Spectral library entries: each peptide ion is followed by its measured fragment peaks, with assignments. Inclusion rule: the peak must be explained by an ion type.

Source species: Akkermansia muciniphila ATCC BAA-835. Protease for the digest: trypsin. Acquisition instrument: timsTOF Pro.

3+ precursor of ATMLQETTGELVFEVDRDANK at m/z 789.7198
2367.145 <1000> p+, 2296.102 <116> y20+, 2195.054 <437> y19+, 2178.036 <112> y19-NH3+, 2064.019 <501> y18+, 1950.932 <768> y17+, 1932.920 <199> y17-H2O+, 1822.878 <742> y16+
1693.836 <430> y15+, 1434.711 <40> y12+, 1192.584 <32> y10+, 1093.522 <63> y9+, 946.446 <29> y8+, 796.895 <52> y14++, 775.370 <37> b7+, 746.372 <220> y13++
674.315 <153> b6+, 656.298 <29> b6-H2O+, 603.317 <86> y5+, 547.265 <23> y9++, 545.273 <116> b5+, 528.245 <29> b5-NH3+, 417.217 <247> b4+, 389.221 <94> a4+
373.187 <49> internal MLQ, 371.191 <28> internal LQE, 332.188 <20> y3+, 304.132 <63> b3+, 286.123 <281> b3-H2O+
Confidence: high

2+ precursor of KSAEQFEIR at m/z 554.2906
1107.574 <1000> p+, 979.474 <187> y8+, 892.448 <135> y7+, 692.367 <48> y5+, 691.334 <26> b6+, 675.342 <15> y5-NH3+, 674.366 <20> y5-H2O+, 481.242 <16> y8-H2O++
417.247 <21> y3+, 416.215 <12> b4+
Confidence: high